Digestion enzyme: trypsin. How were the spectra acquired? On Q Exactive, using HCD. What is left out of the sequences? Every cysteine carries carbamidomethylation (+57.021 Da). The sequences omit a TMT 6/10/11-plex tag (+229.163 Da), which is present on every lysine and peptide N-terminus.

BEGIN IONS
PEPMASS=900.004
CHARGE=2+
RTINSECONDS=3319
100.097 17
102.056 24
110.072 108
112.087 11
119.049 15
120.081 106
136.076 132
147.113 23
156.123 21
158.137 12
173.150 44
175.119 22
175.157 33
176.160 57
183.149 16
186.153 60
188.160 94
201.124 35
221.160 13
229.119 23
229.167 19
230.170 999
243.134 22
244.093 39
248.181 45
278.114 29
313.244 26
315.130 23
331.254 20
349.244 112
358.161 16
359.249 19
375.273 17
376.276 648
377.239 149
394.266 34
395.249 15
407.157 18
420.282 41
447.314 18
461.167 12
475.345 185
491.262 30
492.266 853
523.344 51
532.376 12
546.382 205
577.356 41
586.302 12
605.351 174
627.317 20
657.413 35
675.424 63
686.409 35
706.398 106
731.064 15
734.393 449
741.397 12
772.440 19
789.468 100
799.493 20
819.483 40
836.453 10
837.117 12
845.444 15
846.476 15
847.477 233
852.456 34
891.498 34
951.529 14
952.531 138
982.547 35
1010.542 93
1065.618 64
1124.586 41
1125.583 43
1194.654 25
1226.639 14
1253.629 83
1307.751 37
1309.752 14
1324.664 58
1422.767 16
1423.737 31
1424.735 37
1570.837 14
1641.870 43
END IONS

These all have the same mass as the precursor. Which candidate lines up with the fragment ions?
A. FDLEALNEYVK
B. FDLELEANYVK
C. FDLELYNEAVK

C fits best.

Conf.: firm, 99%
Fragment annotation:
102.06,Imm-E
120.08,Imm-F
136.08,Imm-Y
201.12,internal-DL-CO
229.12,internal-DL
230.17,intact tag
243.13,internal-LE
244.09,internal-NE
278.11,internal-YN
315.13,internal-NEA
349.24,a1
358.16,internal-DLE
359.25,y1-NH3
376.28,y1
377.24,b1
407.16,internal-YNE
475.35,y2
492.27,b2
546.38,y3
577.36,a3
605.35,b3
657.41,y4-H2O
675.42,y4
706.40,a4
734.39,b4
772.44,y5-NH3
789.47,y5
819.48,a5
847.48,b5
891.50,parent-NH3++
952.53,y6
982.55,a6
1010.54,b6
1065.62,y7
1124.59,b7
1125.58,b7 M+1
1194.65,y8
1253.63,b8
1307.75,y9
1324.66,b9
1422.77,y10
1423.74,b10
1424.74,b10 M+1